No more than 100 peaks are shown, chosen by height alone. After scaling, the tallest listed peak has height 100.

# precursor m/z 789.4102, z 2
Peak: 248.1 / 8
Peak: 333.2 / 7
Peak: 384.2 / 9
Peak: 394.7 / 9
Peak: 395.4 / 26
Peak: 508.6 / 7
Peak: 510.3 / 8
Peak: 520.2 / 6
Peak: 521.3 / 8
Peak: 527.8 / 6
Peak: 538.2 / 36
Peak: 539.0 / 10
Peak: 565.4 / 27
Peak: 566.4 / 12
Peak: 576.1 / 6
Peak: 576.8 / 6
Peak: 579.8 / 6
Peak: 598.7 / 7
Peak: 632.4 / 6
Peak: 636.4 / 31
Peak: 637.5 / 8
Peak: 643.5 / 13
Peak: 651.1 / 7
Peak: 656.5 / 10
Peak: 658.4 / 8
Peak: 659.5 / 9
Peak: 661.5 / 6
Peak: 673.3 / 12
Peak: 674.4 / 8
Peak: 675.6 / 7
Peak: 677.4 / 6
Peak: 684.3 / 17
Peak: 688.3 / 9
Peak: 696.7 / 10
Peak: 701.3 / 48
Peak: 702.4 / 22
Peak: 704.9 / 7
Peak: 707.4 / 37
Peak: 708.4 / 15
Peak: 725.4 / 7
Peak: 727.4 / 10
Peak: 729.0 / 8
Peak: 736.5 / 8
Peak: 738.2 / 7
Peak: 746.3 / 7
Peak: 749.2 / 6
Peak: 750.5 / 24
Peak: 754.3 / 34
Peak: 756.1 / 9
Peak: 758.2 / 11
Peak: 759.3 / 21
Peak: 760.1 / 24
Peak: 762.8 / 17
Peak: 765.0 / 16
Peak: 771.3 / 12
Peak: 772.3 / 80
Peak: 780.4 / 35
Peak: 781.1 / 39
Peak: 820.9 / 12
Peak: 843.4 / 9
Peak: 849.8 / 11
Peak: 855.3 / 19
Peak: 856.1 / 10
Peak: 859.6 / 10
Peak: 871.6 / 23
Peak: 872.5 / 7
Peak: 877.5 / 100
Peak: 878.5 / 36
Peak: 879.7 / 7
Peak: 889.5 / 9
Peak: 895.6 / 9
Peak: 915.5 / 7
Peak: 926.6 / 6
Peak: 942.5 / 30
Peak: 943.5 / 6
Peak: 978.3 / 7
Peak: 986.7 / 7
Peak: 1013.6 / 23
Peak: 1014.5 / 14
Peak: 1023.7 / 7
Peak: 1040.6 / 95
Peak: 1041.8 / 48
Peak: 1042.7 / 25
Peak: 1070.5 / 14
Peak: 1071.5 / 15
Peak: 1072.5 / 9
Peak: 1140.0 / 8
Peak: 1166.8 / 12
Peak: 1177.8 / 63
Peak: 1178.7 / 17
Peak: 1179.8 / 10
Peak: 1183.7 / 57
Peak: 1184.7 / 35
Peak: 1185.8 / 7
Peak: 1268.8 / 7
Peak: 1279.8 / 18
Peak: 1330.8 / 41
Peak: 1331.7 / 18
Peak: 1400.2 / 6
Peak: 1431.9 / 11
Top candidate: ANNTHYGLAAGIFTK
Chance of being right: 0.99
Molecular formula: C71H108N20O21
Share of listed intensity explained: 60%
Cleavages seen: 11 of 14
Protein's organism: Canis lupus
Measured neutral mass: 1576.806 Da
Stretches of unproven order: N2-T4, G7-L8
What each peak is: 248.1 is y2+, 384.2 is b4-NH3+, 395.4 is y3+, 508.6 is y4+, 510.3 is a5+, 520.2 is b5-H2O+, 521.3 is b5-NH3+, 538.2 is b5+, 539.0 is b5+ M+1, 565.4 is y5+, 566.4 is y5+ M+1, 636.4 is y6+, 637.5 is y6+ M+1, 673.3 is a6+, 684.3 is b6-NH3+, 701.3 is b6+, 702.4 is b6+ M+1, 707.4 is y7+, 708.4 is y7+ M+1, 754.3 is y14++, 780.4 is p-H2O++, 859.6 is y9-H2O+, 871.6 is b8+, 872.5 is b8+ M+1, 877.5 is y9+, 878.5 is y9+ M+1, 942.5 is b9+, 943.5 is b9+ M+1, 1013.6 is b10+, 1014.5 is b10+ M+1, 1040.6 is y10+, 1041.8 is y10+ M+1, 1070.5 is b11+, 1177.8 is y11+, 1178.7 is y11+ M+1, 1183.7 is b12+, 1184.7 is b12+ M+1, 1330.8 is b13+, 1331.7 is b13+ M+1, 1431.9 is b14+

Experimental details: Sample source (organism): Canis lupus familiaris. The sample: strain: MDCK; material: extracellular vesicles from conditioned medium; medium: MEM with 5% exosome-depleted FBS; extract: ultracentrifugation pellet, tryptic digest. Digest: trypsin. The experiment used LTQ Orbitrap Elite as its mass spectrometer. Low-resolution MS/MS; allow 0.5 m/z on fragment masses.